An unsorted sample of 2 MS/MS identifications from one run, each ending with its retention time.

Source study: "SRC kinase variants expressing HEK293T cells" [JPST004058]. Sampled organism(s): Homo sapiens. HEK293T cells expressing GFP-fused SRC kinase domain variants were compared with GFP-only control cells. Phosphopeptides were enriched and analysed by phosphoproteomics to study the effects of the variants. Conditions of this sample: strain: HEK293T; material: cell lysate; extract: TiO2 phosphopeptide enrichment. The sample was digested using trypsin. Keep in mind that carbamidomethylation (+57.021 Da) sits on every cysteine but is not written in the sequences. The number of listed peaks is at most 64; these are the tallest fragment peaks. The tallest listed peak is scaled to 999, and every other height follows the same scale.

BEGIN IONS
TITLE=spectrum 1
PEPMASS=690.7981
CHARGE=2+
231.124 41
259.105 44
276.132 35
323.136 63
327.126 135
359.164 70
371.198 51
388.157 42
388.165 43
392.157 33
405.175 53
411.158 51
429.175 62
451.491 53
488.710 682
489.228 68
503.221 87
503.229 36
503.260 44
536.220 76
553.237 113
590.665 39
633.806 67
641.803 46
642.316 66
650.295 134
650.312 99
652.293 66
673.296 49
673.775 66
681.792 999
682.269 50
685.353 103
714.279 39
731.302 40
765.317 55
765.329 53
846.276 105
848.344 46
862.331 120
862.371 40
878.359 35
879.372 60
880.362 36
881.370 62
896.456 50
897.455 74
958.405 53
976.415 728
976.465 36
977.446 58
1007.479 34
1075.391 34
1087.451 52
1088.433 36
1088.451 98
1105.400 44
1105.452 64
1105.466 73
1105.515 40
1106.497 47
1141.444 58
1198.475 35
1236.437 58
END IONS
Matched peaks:
- y3, 503.229
- y4, 650.295
- y5, 765.317
- y6, 879.372
- y7, 976.415
- y7++, 488.710
- y8, 1105.466
- y8++, 553.237
- b2, 276.132
- b3, 405.175
- b6, 731.302
- b7, 878.359
- y6-NH3, 862.331
- y7-H2O, 958.405
- y8-H2O, 1087.451
- y8-NH3, 1088.433
- b2-NH3, 259.105
- b3-NH3, 388.157
- b6-NH3, 714.279
- precursor-H3PO4++, 641.803
- precursor-H2O++, 681.792
Proposed sequence: QFEPNDFY[Phospho]LK (99%)
Recorded at 38.4 min

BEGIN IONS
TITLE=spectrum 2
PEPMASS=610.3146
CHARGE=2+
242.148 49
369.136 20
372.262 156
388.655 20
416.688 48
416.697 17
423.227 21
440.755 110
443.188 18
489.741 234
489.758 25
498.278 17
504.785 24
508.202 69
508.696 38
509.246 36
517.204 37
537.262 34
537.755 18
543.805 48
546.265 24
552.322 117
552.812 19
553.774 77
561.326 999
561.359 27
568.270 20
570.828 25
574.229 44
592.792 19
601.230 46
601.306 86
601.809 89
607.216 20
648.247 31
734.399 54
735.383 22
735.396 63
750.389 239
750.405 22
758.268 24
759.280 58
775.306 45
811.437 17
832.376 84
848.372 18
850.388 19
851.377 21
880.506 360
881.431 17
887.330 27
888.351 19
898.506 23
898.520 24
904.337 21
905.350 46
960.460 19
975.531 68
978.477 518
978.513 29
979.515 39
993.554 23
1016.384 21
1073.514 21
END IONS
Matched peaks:
- y3, 372.262
- y7, 881.431
- y8, 978.477
- y8++, 489.741
- y9++, 553.774
- b2, 242.148
- b7, 848.372
- b9, 1073.514
- b9++, 537.262
- y8-H3PO4, 880.506
- y8-H2O, 960.460
- y8-H3PO4++, 440.755
- y9-H3PO4++, 504.785
- b7-H3PO4, 750.389
- b9-H3PO4, 975.531
- precursor-H3PO4++, 561.326
- precursor-H2O++, 601.306
- precursor-NH3++, 601.809
Proposed sequence: LQPERGS[Phospho]PKK (99%)
Recorded at 8.5 min